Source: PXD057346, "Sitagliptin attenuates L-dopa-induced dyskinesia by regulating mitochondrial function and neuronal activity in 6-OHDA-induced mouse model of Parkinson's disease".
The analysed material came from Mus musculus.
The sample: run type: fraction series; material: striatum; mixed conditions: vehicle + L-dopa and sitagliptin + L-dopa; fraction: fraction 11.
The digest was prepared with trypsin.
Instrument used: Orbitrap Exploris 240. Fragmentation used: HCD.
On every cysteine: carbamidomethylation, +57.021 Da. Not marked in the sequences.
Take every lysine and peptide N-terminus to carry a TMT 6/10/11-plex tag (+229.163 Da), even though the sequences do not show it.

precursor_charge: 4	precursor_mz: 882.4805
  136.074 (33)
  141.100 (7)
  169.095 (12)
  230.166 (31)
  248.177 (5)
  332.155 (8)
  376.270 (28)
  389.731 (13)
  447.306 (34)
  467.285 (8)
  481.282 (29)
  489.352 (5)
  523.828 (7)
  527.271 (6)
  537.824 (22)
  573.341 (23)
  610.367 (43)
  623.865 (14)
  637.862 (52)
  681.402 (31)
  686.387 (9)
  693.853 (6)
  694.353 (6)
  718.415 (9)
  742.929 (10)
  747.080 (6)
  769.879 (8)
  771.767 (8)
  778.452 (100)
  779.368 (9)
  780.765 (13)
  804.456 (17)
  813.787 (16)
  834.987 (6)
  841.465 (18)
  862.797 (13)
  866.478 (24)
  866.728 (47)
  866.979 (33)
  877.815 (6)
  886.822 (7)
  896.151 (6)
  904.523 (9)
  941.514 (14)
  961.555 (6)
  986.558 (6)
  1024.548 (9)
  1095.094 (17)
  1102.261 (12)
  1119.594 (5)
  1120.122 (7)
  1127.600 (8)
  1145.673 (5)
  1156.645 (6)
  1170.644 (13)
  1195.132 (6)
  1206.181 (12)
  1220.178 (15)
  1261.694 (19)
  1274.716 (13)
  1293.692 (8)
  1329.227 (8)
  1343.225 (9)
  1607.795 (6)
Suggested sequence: SGKTELAEPIAIRPTSETVM(+15.99)YPAYAK, 99%
Calculated mass: 3525.9361 Da; Precursor mass error: -12.3 ppm; Intensity explained: 74%; Bonds covered: 16 of 25; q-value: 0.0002; Source protein: Bifunctional glutamate/proline--tRNA ligase (Eprs1, Q8CGC7); Residues: 1107-1132; Protein's organism: Mus musculus
Peak annotations: 778.452 [y5] | 637.862 [b8²⁺] | 866.728 [precursor-CH4SO⁴⁺ iso1] | 610.367 [y3] | 447.306 [y2] | 866.979 [precursor-CH4SO⁴⁺ iso2] | 136.074 [immonium Y] | 230.166 [tag ion] | 681.402 [y4] | 481.282 [b5²⁺] | 376.270 [y1] | 866.478 [precursor-CH4SO⁴⁺] | 573.341 [b7²⁺] | 537.824 [b6²⁺] | 813.787 [b19³⁺] | 1220.178 [b19²⁺] | 941.514 [y6] | 389.731 [y5²⁺] | 862.797 [b20³⁺] | 1170.644 [b18²⁺] | 1274.716 [b8] | 780.765 [b18³⁺] | 169.095 [internal PA] | 742.929 [b10²⁺] | 904.523 [b13-NH3²⁺] | 686.387 [b9²⁺] | 1024.548 [y7-CH4SO] | 332.155 [internal YPA] | 1293.692 [b20²⁺] | 141.100 [internal PA-CO] | 1120.122 [b17²⁺] | 961.555 [b5] | 747.080 [b17³⁺] | 834.987 [b12²⁺] | 1145.673 [b7]